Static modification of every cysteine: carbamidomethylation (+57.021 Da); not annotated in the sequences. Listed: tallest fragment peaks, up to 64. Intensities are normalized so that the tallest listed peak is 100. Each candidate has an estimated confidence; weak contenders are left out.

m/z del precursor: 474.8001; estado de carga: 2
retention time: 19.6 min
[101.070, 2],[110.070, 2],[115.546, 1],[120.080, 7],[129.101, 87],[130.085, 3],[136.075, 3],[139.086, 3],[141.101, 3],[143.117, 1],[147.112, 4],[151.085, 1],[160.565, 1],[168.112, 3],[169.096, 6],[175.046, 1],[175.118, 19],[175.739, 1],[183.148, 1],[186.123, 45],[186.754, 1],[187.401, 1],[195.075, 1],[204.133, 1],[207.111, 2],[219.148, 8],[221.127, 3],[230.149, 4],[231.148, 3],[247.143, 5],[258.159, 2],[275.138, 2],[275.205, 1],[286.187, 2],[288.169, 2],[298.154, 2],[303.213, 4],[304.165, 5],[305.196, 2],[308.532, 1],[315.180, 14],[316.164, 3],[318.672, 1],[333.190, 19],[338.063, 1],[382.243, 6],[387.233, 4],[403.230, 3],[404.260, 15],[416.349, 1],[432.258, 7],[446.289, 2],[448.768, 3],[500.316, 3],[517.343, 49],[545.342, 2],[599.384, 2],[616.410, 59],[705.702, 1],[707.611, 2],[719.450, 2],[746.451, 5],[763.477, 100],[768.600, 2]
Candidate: GKFVITKR
ID confidence: secure
PTMs: none; Molecular formula: C44H77N13O10; Calculated monoisotopic mass: 947.5916 Da; Precursor error: -6.3 ppm; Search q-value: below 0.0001; Measured neutral mass: 947.586 Da; Residues the ladder does not order: none
Ion assignments: 763.48 y6 | 616.41 y5 | 517.34 y4 | 186.12 b2 | 175.12 y1 | 333.19 b3 | 404.26 y3 | 315.18 b3-H2O | 219.15 int(FV-CO) | 432.26 b4 | 120.08 F immonium | 382.24 y6^2 | 169.10 b2-NH3 | 247.14 int(FV) | 746.45 y6-NH3 | 303.21 y2 | 230.15 int(TK) | 387.23 y3-NH3 | 168.11 b2-H2O | 500.32 y4-NH3 | 316.16 b3-NH3 | 545.34 b5 | 446.29 y7^2 | 286.19 y2-NH3 | 305.20 a3 | 599.38 y5-NH3

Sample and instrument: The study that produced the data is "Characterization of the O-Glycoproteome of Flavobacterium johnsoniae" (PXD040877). The sample analysed here came from Flavobacterium johnsoniae UW101. Sample conditions: strain: UW101; material: soluble fraction; extract: SDS-PAGE gel bands, trypsin digest. Protein cleavage by trypsin. Spectrometer: Orbitrap Fusion Lumos.